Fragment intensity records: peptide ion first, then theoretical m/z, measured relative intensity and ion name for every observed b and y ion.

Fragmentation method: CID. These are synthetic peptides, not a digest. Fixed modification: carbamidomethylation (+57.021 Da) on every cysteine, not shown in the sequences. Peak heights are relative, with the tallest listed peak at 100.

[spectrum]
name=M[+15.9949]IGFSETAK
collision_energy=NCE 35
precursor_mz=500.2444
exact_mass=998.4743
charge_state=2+
147.113 [1] y(1)
218.150 [1] y(2)
261.127 [19] b(2)
268.140 [1] y(5)(2+)
318.148 [9] b(3)
319.198 [4] y(3)
341.674 [1] y(6)(2+)
370.185 [1] y(7)(2+)
426.727 [1] y(8)(2+)
448.240 [4] y(4)
465.217 [5] b(4)
535.272 [15] y(5)
552.249 [1] b(5)
681.291 [1] b(6)
682.341 [13] y(6)
739.362 [100] y(7)
782.339 [1] b(7)
852.446 [3] y(8)
853.376 [2] b(8)

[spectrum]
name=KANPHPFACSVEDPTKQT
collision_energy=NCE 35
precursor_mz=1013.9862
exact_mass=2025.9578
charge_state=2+
314.182 [2] b(3)
376.219 [2] y(3)
411.235 [1] b(4)
477.267 [1] y(4)
512.245 [2] b(9)(2+)
548.294 [12] b(5)
574.320 [34] y(5)
605.295 [1] b(11)(2+)
618.282 [1] y(11)(2+)
645.347 [1] b(6)
669.817 [1] b(12)(2+)
689.346 [6] y(6)
727.330 [2] b(13)(2+)
740.343 [3] y(13)(2+)
775.856 [1] b(14)(2+)
792.415 [4] b(7)
808.872 [8] y(14)(2+)
818.389 [2] y(7)
826.380 [7] b(15)(2+)
857.399 [5] y(15)(2+)
863.452 [5] b(8)
890.428 [27] b(16)(2+)
914.420 [4] y(16)(2+)
917.457 [2] y(8)
949.939 [12] y(17)(2+)
954.457 [45] b(17)(2+)
1004.490 [7] y(9)
1023.483 [2] b(9)
1110.515 [2] b(10)
1164.520 [3] y(10)
1209.583 [8] b(11)
1235.557 [4] y(11)
1338.626 [18] b(12)
1382.626 [2] y(12)
1453.653 [100] b(13)
1479.678 [23] y(13)
1550.706 [1] b(14)
1616.737 [1] y(14)
1651.753 [3] b(15)
1713.790 [7] y(15)
1779.848 [2] b(16)
1827.833 [1] y(16)
1898.870 [1] y(17)

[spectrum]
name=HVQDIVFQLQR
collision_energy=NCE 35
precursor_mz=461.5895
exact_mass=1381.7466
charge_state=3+
152.092 [1] y(2)(2+)
175.119 [7] y(1)
183.100 [1] b(3)(2+)
208.634 [1] y(3)(2+)
237.135 [1] b(2)
240.614 [1] b(4)(2+)
272.664 [3] y(4)(2+)
297.156 [12] b(5)(2+)
303.178 [20] y(2)
346.690 [100] b(6)(2+)
365.193 [1] b(3)
395.732 [21] y(6)(2+)
416.262 [32] y(3)
420.224 [32] b(7)(2+)
452.274 [6] y(7)(2+)
480.220 [10] b(4)
484.253 [9] b(8)(2+)
509.788 [1] y(8)(2+)
540.795 [28] b(9)(2+)
544.320 [30] y(4)
593.304 [65] b(5)
604.825 [8] b(10)(2+)
691.389 [59] y(5)
692.373 [92] b(6)
790.457 [9] y(6)
839.441 [4] b(7)
967.500 [5] b(8)
1080.584 [1] b(9)

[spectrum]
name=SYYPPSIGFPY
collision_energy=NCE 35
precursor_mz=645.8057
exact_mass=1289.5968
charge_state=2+
182.081 [1] y(1)
251.103 [13] b(2)
279.134 [39] y(2)
414.166 [32] b(3)
426.202 [5] y(3)
483.224 [17] y(4)
511.219 [15] b(4)
596.308 [23] y(5)
608.271 [8] b(5)
683.340 [4] y(6)
695.304 [16] b(6)
780.393 [20] y(7)
808.388 [25] b(7)
865.409 [4] b(8)
877.445 [100] y(8)
1012.477 [33] b(9)
1040.509 [4] y(9)
1109.530 [3] b(10)

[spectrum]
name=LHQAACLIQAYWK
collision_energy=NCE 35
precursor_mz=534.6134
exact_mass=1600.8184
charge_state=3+
167.100 [1] y(2)(2+)
190.108 [1] b(3)(2+)
251.150 [1] b(2)
261.145 [2] b(5)(2+)
284.150 [1] y(4)(2+)
333.192 [19] y(2)
341.160 [10] b(6)(2+)
348.179 [12] y(5)(2+)
379.209 [1] b(3)
397.703 [39] b(7)(2+)
404.721 [21] y(6)(2+)
450.246 [5] b(4)
454.245 [100] b(8)(2+)
461.263 [15] y(7)(2+)
496.255 [18] y(3)
518.274 [39] b(9)(2+)
521.283 [6] b(5)
553.792 [22] b(10)(2+)
567.293 [24] y(4)
576.797 [2] y(9)(2+)
612.316 [6] y(10)(2+)
635.324 [19] b(11)(2+)
676.345 [2] y(11)(2+)
681.314 [11] b(6)
695.351 [80] y(5)
728.364 [26] b(12)(2+)
744.874 [4] y(12)(2+)
794.398 [18] b(7)
808.435 [24] y(6)
907.482 [7] b(8)
921.519 [6] y(7)
1081.550 [1] y(8)
1106.578 [1] b(10)
1269.641 [1] b(11)